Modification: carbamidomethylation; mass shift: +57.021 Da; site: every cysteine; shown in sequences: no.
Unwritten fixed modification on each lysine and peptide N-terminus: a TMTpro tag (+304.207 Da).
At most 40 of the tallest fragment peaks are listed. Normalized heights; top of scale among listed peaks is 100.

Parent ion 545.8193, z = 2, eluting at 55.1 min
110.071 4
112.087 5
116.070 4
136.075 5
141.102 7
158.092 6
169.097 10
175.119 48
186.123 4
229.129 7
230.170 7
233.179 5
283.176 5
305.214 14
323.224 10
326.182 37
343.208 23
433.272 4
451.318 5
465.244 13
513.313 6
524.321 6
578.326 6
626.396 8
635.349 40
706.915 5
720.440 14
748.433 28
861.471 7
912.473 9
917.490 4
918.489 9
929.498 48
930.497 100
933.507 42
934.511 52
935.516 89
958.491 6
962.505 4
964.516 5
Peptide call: CLGIPAR (prob. 0.98)
Modified residues: only the fixed ones | Molecular formula: C41[13C]7H84N12[15N]2O12S | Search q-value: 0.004 | Precursor neutral mass: 1089.624 Da | Order not fixed by the main ion series: P5-A6
Peak assignments: 112.09 [imm. R-NH3] | 158.09 [y1-NH3+] | 175.12 [y1+] | 229.13 [y2-NH3+] | 305.21 [whole tag] | 326.18 [y3-NH3+] | 343.21 [y3+] | 465.24 [b1+] | 513.31 [y5+] | 578.33 [b2+] | 626.40 [y6+] | 635.35 [b3+] | 720.44 [a4+] | 748.43 [b4+]

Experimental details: The sample comes from Homo sapiens. The proteins had been digested by trypsin. Instrument: Orbitrap Exploris 480; fragmentation: HCD.